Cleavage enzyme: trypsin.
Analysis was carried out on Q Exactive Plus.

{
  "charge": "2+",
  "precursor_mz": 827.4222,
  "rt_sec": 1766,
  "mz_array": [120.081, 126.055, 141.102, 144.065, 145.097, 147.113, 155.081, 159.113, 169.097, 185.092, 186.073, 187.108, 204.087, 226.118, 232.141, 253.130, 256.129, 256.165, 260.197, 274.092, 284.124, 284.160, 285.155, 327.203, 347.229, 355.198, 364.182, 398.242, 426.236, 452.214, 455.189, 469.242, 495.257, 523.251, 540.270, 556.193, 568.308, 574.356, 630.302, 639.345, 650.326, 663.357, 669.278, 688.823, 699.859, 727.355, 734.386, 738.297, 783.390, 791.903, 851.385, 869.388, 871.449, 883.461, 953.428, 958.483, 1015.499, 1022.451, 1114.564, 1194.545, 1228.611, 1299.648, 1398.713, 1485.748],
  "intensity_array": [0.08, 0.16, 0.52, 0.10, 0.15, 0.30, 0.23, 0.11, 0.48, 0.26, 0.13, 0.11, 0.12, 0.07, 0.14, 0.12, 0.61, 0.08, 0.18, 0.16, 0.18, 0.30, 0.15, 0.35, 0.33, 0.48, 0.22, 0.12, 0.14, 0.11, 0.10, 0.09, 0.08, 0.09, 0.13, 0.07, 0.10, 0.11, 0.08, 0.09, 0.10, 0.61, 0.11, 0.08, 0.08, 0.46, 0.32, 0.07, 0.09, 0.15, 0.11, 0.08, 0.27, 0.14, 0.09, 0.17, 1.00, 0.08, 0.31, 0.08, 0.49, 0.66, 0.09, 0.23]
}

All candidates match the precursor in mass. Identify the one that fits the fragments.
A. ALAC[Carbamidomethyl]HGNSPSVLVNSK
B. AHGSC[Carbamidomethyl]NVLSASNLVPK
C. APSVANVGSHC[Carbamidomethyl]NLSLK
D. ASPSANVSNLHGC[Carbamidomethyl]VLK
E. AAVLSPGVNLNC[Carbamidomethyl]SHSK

C, namely APSVANVGSHC[Carbamidomethyl]NLSLK.

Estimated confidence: 0.99
Annotated peaks: a2 = 141.102, y1 = 147.113, internal-SV-CO = 159.113, b2 = 169.097, internal-PS = 185.092, internal-SV = 187.108, b3 = 256.129, y2 = 260.197, internal-PSV = 284.160, internal-VAN = 285.155, a4 = 327.203, y3 = 347.229, b4 = 355.198, a5 = 398.242, b5 = 426.236, b10-NH3++ = 452.214, internal-PSVAN = 469.242, b6-NH3 = 523.251, internal-PSVANV = 568.308, y5 = 574.356, b7 = 639.345, y12++ = 650.326, b14-H2O++ = 688.823, y13++ = 699.859, y6 = 734.386, y15++ = 791.903, y7 = 871.449, y8 = 958.483, y9 = 1015.499, y10 = 1114.564, y11 = 1228.611, y12 = 1299.648, y13 = 1398.713, y14 = 1485.748